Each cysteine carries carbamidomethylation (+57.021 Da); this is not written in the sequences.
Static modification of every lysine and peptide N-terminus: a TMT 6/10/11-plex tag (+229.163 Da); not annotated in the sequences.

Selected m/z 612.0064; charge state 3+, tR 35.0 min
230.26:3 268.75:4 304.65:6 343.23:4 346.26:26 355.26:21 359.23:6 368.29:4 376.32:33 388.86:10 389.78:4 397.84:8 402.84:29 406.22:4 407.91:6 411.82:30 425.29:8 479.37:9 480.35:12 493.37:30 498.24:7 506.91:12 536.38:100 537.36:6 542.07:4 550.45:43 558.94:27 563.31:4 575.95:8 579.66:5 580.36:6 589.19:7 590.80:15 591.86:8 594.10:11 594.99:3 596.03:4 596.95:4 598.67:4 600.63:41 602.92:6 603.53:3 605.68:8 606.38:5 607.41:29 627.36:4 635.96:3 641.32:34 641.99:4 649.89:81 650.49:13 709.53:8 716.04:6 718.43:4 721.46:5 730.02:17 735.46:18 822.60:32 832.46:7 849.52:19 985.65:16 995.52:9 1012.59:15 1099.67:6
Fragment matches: 376.32 [y1] | 536.38 [y2] | 268.75 [y2++] | 607.41 [y3] | 735.46 [y4] | 368.29 [y4++] | 849.52 [y5] | 425.29 [y5++] | 1012.59 [y6] | 506.91 [y6++] | 563.31 [y7++] | 343.23 [b1] | 480.35 [b2] | 709.53 [b4] | 355.26 [b4++] | 822.60 [b5] | 411.82 [b5++] | 985.65 [b6] | 493.37 [b6++] | 1099.67 [b7] | 550.45 [b7++] | 649.89 [b9++] | 730.02 [b10++] | 718.43 [y4-NH3] | 832.46 [y5-NH3] | 995.52 [y6-NH3] | 402.84 [b5-H2O++] | 580.36 [a3] | 537.36 [y2 13C]
Top hit: LHQTIYNQACK (prob. 0.99)
Modified residues: only the fixed ones
Monoisotopic mass: 1832.9973 Da
Precursor error: +0.0 ppm
Cleavages seen: 9 of 10
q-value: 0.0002

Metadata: Sample organism: Homo sapiens. The peptides come from proteins digested with trypsin. Setup: Orbitrap Fusion Lumos, CID. Fragment m/z values are accurate only to about 0.5.